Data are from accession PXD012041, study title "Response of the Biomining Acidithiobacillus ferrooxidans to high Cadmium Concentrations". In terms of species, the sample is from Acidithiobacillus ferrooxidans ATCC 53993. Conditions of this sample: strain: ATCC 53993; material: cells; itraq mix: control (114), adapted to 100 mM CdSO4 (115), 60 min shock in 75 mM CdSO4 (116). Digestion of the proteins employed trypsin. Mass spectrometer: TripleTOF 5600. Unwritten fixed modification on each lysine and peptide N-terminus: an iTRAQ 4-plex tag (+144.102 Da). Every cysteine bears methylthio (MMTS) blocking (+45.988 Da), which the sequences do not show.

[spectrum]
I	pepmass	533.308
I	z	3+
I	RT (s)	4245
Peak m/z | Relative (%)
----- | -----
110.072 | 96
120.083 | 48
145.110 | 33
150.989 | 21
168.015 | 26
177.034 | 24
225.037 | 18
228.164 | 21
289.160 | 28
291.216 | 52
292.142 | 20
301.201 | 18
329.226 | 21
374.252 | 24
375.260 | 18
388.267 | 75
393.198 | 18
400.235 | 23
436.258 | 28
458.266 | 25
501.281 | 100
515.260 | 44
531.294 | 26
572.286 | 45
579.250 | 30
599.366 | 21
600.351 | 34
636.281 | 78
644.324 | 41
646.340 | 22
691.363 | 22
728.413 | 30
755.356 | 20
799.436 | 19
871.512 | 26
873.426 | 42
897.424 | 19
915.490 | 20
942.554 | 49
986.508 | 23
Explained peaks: 291.22 is y1+ | 388.27 is y2+ | 599.37 is y4+ | 501.28 is b3+ | 600.35 is b4+ | 728.41 is b5+ | 145.11 is tag ion
Interpretation: QIDVQATVPNPK, 0.99
PTMs: only the fixed ones | Chemical formula: C65[13C]6H120N18[15N]2O21 | Calculated mass: 1596.9079 Da | Matched intensity: 26% | Backbone bonds with an ion: 6 of 11 | Organism: Acidithiobacillus ferrooxidans | Order not fixed by the main ion series: Q1-D3, A6-V8, P9-N10